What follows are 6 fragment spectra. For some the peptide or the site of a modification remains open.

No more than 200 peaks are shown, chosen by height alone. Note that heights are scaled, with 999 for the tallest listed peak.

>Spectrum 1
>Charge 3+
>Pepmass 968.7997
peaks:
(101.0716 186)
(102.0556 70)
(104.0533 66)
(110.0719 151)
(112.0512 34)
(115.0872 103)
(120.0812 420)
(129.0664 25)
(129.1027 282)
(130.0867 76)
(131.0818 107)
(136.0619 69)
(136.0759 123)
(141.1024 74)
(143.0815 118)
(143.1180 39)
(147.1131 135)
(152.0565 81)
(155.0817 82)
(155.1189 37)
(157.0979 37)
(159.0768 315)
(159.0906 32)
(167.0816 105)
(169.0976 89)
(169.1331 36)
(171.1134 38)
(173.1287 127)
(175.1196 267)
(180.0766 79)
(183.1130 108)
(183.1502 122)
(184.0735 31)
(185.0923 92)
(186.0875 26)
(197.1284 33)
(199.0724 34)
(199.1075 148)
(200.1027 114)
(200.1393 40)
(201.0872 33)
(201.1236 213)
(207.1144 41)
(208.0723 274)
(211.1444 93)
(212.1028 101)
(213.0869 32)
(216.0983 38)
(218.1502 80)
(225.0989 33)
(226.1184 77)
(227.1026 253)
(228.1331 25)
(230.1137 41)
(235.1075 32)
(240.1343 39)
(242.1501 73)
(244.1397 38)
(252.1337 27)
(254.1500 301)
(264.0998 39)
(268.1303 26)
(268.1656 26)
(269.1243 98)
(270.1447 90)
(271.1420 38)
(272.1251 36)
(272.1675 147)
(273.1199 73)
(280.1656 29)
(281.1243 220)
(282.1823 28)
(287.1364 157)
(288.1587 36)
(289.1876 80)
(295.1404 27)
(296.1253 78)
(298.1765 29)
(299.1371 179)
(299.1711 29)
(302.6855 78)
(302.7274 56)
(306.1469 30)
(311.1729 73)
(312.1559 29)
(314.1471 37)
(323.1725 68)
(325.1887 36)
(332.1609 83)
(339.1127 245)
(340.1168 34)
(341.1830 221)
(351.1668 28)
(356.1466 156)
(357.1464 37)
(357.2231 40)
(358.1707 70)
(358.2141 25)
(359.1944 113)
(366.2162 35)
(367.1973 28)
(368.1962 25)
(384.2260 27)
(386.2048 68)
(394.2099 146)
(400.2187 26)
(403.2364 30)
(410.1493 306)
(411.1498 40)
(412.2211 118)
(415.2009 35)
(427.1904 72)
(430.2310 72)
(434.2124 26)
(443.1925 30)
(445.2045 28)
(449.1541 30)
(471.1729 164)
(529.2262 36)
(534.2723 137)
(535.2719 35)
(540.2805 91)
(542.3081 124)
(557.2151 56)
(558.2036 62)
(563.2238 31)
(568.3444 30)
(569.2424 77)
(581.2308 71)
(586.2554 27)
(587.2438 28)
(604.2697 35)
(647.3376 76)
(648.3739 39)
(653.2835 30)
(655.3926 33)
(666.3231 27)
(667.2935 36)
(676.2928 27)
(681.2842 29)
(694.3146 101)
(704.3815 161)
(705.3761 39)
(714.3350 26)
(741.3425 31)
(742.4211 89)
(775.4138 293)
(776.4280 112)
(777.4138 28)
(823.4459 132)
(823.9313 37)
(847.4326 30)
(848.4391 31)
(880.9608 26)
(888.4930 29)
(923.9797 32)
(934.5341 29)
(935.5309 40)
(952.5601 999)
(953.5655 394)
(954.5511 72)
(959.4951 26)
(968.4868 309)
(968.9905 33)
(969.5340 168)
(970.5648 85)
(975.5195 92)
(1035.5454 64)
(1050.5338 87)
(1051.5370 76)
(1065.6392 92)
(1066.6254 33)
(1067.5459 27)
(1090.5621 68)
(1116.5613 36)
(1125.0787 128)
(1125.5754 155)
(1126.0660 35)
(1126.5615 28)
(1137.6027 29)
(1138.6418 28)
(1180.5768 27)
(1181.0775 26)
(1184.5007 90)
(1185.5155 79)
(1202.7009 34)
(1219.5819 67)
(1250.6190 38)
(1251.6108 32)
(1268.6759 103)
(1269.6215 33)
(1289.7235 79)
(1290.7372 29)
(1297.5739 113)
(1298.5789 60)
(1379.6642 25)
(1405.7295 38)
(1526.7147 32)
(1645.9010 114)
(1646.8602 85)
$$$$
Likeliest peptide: ASISAQPSFASNPSGDSHIPLSIANLS(+79.97)R
ID confidence: 0.98
Other possibilities: none
Intensity explained: 38%
Bonds covered: 6 of 27
Fragment ions: 101.0716 immonium Q, 110.0719 immonium H, 120.0812 immonium F, 131.0818 a(2), 159.0768 b(2), 175.1196 y(1), 244.1397 y(2)-98, 254.1500 b(3)-18, 269.1243 internal SAQ-18, 270.1447 internal SIS-18, 273.1199 internal ASN, 280.1656 internal PLS-18, 281.1243 internal SNP-18, 287.1364 internal SAQ, 288.1587 internal SIS, 298.1765 internal PLS, 299.1371 internal SNP, 299.1711 internal IAN, 306.1469 internal SFA, 314.1471 internal PSF-18, 332.1609 internal PSF, 341.1830 b(4)-18, 357.1464 internal PSGD, 357.2231 y(3)-98, 359.1944 b(4), 386.2048 internal SIAN, 400.2187 internal ISAQ, 412.2211 b(5)-18, 430.2310 b(5), 540.2805 b(6)-18, 542.3081 y(5)-98, 569.2424 y(4), 581.2308 internal PSGDSH, 604.2697 internal PSFASN, 655.3926 y(6)-98, 742.4211 y(7)-98, 823.4459 y(16)-98^2, 923.9797 y(18)-98^2, 952.5601 y(9)-98, 953.5655 y(9)-98+i, 959.4951 y(19)-98^2, 1050.5338 y(9), 1051.5370 y(9)+i, 1065.6392 y(10)-98, 1066.6254 y(10)-98+i, 1125.0787 y(22)-98^2, 1125.5754 y(22)-98^2+i, 1126.0660 y(22)-98^2+2i, 1126.5615 y(22)-98^2+3i, 1202.7009 y(11)-98, 1289.7235 y(12)-98, 1290.7372 y(12)-98+i

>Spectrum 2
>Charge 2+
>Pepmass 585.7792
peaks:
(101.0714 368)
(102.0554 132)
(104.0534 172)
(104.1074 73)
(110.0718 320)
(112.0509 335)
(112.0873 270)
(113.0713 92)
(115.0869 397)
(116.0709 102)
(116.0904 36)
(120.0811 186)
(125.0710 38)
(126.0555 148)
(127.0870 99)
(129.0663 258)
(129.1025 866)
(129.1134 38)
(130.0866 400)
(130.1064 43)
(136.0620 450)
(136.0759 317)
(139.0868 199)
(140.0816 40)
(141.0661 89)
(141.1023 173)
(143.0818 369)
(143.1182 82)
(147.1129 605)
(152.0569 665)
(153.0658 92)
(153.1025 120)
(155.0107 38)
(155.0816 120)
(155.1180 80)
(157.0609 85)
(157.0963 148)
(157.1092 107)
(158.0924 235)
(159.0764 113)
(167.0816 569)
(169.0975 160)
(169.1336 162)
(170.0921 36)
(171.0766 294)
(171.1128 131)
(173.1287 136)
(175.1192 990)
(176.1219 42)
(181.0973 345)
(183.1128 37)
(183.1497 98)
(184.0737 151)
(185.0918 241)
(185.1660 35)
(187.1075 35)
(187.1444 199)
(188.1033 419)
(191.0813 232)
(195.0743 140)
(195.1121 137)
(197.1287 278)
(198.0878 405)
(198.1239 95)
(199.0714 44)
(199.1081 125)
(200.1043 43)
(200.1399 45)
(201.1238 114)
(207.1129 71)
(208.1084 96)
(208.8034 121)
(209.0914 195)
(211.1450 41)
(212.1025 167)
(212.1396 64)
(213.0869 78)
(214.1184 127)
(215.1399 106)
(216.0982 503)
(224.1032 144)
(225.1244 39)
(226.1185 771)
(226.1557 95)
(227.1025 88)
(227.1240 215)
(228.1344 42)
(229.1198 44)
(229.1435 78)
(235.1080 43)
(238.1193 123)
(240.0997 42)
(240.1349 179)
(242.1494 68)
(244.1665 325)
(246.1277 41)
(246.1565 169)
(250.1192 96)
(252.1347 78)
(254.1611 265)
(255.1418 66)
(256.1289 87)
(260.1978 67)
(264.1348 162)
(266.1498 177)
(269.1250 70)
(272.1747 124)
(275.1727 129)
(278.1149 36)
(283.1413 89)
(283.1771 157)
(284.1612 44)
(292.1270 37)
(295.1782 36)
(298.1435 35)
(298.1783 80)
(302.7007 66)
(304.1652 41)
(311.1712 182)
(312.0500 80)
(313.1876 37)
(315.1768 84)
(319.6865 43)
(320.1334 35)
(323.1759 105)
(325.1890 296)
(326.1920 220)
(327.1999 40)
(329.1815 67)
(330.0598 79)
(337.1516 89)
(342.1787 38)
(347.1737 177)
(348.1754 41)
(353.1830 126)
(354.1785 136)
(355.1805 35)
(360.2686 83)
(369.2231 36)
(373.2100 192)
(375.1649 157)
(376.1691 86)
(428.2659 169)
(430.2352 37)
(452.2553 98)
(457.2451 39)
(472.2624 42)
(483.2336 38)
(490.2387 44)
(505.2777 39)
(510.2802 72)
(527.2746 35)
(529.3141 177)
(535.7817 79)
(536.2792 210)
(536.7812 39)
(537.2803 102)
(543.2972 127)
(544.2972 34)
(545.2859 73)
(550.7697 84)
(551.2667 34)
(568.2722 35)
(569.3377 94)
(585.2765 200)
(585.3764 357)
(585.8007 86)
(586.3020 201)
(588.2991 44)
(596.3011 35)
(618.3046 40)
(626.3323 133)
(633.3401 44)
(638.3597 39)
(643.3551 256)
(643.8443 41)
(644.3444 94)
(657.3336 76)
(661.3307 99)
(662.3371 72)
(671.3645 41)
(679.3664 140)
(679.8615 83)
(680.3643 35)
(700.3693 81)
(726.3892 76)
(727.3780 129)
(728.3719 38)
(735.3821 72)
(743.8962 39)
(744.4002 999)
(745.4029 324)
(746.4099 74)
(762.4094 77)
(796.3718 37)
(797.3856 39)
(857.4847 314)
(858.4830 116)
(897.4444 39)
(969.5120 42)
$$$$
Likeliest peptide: NTITNTLS(+79.97)AR
ID confidence: 0.75
Other possibilities: NTITNT(+79.97)LSAR, probability 0.25
The peaks do not settle the modification site.
Fragment ions under the best match: 112.0873 immonium R-17, 129.1134 immonium R, 157.1092 y(1)-18, 158.0924 y(1)-17, 175.1192 y(1), 176.1219 y(1)+i, 188.1033 a(2), 198.0878 b(2)-18, 199.0714 b(2)-17, 216.0982 b(2), 246.1565 y(2), 311.1712 b(3)-18, 315.1768 y(3)-98, 329.1815 b(3), 428.2659 y(4)-98, 430.2352 b(4), 529.3141 y(5)-98, 643.3551 y(6)-98, 744.4002 y(7)-98, 745.4029 y(7)-98+i, 746.4099 y(7)-98+2i, 857.4847 y(8)-98, 858.4830 y(8)-98+i

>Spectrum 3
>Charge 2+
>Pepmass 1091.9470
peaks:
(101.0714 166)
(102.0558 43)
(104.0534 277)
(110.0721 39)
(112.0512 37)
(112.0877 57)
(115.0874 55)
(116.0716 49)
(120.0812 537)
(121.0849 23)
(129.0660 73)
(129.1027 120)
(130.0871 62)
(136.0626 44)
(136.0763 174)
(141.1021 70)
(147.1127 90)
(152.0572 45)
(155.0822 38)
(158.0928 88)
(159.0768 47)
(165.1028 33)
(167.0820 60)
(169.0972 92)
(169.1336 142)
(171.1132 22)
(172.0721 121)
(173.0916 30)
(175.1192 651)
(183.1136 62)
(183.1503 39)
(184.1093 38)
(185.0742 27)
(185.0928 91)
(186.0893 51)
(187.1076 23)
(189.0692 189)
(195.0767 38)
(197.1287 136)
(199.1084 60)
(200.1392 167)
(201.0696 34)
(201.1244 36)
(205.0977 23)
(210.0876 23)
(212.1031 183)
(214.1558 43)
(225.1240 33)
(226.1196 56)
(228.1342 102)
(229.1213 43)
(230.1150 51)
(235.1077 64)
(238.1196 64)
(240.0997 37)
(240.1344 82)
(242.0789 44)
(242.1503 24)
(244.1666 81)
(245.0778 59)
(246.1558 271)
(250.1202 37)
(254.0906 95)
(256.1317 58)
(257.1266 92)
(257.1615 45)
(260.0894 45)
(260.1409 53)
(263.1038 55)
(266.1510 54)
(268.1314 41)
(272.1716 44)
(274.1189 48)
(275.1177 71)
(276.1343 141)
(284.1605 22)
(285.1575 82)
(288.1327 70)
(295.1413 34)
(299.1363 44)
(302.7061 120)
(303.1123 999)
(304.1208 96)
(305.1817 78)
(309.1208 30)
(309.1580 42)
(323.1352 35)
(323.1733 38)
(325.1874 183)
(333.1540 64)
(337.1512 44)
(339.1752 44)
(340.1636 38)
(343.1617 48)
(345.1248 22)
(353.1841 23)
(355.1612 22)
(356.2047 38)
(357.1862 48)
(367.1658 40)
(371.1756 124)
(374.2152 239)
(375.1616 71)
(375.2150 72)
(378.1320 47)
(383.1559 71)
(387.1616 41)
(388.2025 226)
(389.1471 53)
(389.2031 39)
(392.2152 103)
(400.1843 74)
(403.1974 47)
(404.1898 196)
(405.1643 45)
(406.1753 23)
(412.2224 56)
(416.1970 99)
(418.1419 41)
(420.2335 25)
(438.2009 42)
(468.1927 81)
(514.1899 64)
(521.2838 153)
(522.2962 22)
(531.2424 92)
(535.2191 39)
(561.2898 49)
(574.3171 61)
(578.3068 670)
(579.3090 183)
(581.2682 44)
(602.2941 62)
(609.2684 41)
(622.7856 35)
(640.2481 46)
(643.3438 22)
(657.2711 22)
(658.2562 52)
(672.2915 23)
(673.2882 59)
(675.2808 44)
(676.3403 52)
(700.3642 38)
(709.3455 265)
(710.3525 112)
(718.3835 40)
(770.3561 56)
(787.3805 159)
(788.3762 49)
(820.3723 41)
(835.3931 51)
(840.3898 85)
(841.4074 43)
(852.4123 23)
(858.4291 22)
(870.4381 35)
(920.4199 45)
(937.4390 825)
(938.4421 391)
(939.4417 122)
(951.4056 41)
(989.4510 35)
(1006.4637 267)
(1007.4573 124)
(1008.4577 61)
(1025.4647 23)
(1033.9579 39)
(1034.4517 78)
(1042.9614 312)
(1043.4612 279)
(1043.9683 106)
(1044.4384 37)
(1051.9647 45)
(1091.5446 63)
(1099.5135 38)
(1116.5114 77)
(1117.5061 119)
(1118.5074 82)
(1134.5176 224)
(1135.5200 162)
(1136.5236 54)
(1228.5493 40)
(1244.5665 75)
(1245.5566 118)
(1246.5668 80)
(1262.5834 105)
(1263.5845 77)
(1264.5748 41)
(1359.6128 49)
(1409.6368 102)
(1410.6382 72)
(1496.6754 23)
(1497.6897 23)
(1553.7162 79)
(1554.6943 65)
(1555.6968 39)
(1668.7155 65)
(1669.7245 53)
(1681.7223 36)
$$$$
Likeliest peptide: no reliable match

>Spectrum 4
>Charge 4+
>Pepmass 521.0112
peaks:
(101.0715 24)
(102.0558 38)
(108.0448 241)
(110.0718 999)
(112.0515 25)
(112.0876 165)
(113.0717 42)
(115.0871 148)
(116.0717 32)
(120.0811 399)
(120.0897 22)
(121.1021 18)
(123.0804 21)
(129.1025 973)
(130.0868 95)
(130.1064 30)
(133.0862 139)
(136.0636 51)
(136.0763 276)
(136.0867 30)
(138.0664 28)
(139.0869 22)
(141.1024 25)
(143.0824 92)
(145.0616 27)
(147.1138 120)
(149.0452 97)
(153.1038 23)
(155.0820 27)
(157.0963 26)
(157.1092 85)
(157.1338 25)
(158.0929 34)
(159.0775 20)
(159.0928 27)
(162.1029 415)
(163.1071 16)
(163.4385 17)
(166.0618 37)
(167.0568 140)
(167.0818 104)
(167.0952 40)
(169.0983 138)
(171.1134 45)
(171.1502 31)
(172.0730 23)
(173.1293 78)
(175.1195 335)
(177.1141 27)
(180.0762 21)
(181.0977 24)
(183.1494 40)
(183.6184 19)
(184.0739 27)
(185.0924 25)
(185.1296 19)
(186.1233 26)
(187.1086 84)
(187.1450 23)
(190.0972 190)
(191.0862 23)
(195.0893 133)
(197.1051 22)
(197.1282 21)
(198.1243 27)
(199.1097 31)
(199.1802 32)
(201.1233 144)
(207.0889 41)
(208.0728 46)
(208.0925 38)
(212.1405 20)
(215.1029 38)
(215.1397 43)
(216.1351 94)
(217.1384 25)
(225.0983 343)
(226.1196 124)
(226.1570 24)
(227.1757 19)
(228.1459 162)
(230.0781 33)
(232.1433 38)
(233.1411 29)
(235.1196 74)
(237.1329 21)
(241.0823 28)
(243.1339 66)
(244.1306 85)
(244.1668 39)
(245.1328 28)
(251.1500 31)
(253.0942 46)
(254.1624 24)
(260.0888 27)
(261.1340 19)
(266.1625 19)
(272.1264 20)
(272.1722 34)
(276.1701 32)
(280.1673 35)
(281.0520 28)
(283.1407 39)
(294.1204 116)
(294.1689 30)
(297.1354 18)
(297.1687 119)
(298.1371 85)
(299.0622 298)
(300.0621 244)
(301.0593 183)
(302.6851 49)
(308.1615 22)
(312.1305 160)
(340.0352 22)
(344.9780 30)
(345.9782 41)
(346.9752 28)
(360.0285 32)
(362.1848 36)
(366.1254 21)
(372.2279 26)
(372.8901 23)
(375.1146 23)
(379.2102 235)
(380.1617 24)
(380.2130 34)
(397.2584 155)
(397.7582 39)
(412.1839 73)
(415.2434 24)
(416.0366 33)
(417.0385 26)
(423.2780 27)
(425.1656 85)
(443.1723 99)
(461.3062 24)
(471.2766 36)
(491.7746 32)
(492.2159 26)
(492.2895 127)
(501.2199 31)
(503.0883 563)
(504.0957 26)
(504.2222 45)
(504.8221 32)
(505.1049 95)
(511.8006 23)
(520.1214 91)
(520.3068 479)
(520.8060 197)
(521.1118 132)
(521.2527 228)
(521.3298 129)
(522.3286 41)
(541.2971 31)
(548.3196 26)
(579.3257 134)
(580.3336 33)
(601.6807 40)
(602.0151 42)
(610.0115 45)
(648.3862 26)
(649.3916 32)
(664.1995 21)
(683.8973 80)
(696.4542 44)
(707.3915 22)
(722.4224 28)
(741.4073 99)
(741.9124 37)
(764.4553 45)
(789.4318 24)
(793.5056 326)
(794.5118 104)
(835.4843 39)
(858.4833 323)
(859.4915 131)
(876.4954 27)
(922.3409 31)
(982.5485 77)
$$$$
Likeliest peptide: SHSMPTLDKKPS(+79.97)ISLFGR
ID confidence: 0.90
Other possibilities: SHSMPT(+79.97)LDKKPSISLFGR, probability 0.05
The peaks do not settle the modification site.
Intensity explained: 28%
Bonds covered: 9 of 17
Fragment ions under the best match: 110.0718 immonium H, 112.0876 immonium R-17, 120.0811 immonium F, 157.1092 y(1)-18, 158.0929 y(1)-17, 175.1195 y(1), 197.1051 a(2), 207.0889 b(2)-18, 225.0983 b(2), 232.1433 y(2), 294.1204 b(3)-18, 312.1305 b(3), 362.1848 y(9)^3, 372.2279 internal DKK, 379.2102 y(3), 380.2130 y(3)+i, 425.1656 b(4)-18, 443.1723 b(4), 492.2895 y(4), 521.2527 internal KKPS(+79.97), 579.3257 y(5), 580.3336 y(5)+i, 722.4224 y(13)-98^2, 858.4833 y(8)-98, 859.4915 y(8)-98+i

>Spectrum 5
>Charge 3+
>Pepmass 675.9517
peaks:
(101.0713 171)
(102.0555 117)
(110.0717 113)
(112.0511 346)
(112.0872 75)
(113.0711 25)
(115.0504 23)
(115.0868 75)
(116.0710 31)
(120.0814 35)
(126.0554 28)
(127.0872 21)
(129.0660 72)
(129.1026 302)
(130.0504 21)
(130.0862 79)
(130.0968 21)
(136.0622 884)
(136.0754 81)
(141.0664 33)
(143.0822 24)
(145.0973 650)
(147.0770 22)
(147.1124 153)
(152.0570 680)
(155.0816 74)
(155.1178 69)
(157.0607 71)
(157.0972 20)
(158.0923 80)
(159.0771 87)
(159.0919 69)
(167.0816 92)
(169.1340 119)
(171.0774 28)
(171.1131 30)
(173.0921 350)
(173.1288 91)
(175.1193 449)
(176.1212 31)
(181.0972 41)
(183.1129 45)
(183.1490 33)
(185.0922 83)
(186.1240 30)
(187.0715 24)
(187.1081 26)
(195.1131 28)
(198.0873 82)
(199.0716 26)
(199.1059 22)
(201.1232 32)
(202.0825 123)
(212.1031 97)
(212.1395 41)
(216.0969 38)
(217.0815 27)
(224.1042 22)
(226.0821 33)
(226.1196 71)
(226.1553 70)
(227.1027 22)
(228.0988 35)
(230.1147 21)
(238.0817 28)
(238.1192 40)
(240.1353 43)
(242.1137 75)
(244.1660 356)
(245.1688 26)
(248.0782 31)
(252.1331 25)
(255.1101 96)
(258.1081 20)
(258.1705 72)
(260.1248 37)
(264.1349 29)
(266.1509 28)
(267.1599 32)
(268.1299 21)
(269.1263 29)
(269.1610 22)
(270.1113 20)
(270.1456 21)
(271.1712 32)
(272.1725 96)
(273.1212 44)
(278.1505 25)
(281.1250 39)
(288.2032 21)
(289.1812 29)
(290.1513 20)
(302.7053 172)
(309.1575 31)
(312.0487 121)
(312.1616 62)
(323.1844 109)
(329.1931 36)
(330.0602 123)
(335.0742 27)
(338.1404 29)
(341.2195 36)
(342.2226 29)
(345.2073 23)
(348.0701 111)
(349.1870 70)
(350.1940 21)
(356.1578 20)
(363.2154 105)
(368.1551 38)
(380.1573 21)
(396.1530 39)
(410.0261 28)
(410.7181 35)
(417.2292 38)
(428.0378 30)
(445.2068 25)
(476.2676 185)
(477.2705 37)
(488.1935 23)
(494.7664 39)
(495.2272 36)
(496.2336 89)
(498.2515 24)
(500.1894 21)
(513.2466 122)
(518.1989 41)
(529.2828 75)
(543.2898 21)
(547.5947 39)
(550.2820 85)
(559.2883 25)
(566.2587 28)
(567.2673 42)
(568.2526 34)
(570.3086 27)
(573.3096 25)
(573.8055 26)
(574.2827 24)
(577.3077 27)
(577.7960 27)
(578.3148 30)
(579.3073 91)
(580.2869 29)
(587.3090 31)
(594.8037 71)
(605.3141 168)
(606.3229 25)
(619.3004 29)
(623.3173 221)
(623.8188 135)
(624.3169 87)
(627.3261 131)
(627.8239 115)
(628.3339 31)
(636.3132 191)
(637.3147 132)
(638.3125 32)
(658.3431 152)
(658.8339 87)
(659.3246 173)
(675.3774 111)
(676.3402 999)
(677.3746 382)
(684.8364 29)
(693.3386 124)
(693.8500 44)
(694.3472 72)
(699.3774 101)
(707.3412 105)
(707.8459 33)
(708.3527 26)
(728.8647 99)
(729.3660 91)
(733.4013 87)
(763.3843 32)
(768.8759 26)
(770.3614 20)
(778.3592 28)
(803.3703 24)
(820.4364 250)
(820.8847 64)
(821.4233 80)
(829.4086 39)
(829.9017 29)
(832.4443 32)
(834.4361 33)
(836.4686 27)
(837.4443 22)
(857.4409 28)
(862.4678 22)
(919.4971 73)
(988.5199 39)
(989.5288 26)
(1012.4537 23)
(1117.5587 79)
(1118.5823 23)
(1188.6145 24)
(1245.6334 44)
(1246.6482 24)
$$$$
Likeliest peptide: TASNAS(+79.97)AGAES(+79.97)VSKEGMIR
ID confidence: 0.90
Other possibilities: TAS(+79.97)NASAGAES(+79.97)VSKEGMIR, probability 0.05
The peaks do not settle the modification site.
Intensity explained: 25%
Bonds covered: 10 of 18
Fragment ions under the best match: 102.0555 immonium E, 112.0872 immonium R-17, 145.0973 a(2), 155.0816 b(2)-18, 158.0923 y(1)-17, 173.0921 b(2), 175.1193 y(1), 176.1212 y(1)+i, 242.1137 b(3)-18, 255.1101 internal ASN-18, 258.1081 internal GAE, 260.1248 b(3), 271.1712 y(2)-17, 273.1212 internal ASN, 288.2032 y(2), 356.1578 b(4)-18, 410.7181 y(7)^2, 445.2068 b(5), 476.2676 y(4), 477.2705 y(4)+i, 494.7664 y(9)-98^2, 559.2883 y(10)-98^2, 587.3090 y(5)-18, 594.8037 y(11)-98^2, 605.3141 y(5), 606.3229 y(5)+i, 623.3173 y(12)-98^2, 623.8188 y(12)-98^2+i, 624.3169 y(12)-98^2+2i, 658.8339 y(13)-98^2, 733.4013 y(6), 820.4364 y(7), 919.4971 y(8), 988.5199 y(9)-98, 989.5288 y(9)-98+i, 1117.5587 y(10)-98, 1188.6145 y(11)-98, 1245.6334 y(12)-98, 1246.6482 y(12)-98+i

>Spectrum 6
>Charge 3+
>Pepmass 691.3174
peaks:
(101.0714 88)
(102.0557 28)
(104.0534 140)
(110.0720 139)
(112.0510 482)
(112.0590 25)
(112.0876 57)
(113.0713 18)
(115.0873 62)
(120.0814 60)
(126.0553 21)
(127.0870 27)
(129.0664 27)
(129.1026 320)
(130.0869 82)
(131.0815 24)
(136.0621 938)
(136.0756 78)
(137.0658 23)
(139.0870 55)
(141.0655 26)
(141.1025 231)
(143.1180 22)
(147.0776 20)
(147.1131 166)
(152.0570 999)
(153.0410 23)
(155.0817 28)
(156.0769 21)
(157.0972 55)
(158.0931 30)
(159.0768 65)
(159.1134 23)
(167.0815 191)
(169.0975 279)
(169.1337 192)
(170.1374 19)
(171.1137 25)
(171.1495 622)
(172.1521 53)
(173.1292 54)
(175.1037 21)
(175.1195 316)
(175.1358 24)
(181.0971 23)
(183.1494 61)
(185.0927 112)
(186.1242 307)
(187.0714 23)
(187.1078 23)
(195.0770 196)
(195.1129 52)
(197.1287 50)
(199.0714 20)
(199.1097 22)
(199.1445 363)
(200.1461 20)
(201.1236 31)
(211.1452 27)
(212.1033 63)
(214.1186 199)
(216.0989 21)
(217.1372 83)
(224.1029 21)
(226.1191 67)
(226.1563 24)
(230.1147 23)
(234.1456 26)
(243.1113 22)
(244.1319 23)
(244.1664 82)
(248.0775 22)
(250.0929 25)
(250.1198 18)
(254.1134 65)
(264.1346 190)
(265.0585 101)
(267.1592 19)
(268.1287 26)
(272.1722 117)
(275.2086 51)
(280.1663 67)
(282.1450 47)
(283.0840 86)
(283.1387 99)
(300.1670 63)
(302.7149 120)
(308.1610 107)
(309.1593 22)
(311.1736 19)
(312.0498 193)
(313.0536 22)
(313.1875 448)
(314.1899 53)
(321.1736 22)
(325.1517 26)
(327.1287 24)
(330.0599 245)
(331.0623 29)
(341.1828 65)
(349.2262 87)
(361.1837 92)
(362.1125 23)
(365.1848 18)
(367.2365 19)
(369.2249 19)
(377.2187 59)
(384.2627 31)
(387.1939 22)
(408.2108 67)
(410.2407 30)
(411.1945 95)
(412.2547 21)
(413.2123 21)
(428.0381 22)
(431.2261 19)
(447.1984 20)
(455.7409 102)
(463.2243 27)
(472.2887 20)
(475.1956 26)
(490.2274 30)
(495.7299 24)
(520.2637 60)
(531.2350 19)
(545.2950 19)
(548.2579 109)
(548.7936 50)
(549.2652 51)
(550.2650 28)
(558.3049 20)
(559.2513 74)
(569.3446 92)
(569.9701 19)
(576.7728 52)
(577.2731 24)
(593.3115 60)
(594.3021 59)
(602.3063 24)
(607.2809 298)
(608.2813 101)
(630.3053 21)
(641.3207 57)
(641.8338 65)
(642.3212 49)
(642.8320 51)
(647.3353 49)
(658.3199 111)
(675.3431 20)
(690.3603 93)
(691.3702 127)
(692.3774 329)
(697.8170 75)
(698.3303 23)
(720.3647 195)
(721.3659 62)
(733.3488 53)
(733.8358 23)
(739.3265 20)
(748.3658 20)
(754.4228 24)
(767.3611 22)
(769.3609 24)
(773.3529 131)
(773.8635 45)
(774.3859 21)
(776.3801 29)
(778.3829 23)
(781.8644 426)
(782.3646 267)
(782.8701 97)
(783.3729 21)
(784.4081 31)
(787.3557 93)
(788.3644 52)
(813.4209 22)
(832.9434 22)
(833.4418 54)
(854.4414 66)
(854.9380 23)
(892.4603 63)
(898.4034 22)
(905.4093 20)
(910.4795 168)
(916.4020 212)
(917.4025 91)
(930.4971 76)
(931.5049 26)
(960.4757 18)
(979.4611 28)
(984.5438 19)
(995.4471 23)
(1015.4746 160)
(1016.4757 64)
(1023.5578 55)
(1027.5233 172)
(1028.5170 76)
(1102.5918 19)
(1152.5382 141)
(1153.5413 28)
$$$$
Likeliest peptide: VVNVPANQHVEEVS(+79.97)EGER
ID confidence: 0.99
Other possibilities: none
Intensity explained: 29%
Bonds covered: 6 of 17
Fragment ions: 101.0714 immonium Q, 102.0557 immonium E, 110.0720 immonium H, 112.0876 immonium R-17, 158.0931 y(1)-17, 171.1495 a(2), 172.1521 a(2)+i, 175.1195 y(1), 181.0971 y(3)^2, 199.1445 b(2), 200.1461 b(2)+i, 283.1387 internal PAN, 311.1736 internal NVP, 313.1875 b(3), 314.1899 b(3)+i, 361.1837 y(3), 384.2627 a(4), 410.2407 internal VNVP, 411.1945 internal PANQ, 412.2547 b(4), 490.2274 y(4), 548.2579 internal PANQH, 549.2652 internal PANQH+i, 550.2650 internal PANQH+2i, 559.2513 y(5)-98, 576.7728 y(10)-98^2, 577.2731 y(10)-98^2+i, 647.3353 internal PANQHV, 658.3199 y(6)-98, 697.8170 y(12)-98^2, 698.3303 y(12)-98^2+i, 781.8644 y(14)-98^2, 782.3646 y(14)-98^2+i, 782.8701 y(14)-98^2+2i, 783.3729 y(14)-98^2+3i, 787.3557 y(7)-98, 788.3644 y(7)-98+i, 916.4020 y(8)-98, 917.4025 y(8)-98+i, 1015.4746 y(9)-98, 1016.4757 y(9)-98+i, 1152.5382 y(10)-98, 1153.5413 y(10)-98+i

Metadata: Sampled organism(s): Neurospora crassa. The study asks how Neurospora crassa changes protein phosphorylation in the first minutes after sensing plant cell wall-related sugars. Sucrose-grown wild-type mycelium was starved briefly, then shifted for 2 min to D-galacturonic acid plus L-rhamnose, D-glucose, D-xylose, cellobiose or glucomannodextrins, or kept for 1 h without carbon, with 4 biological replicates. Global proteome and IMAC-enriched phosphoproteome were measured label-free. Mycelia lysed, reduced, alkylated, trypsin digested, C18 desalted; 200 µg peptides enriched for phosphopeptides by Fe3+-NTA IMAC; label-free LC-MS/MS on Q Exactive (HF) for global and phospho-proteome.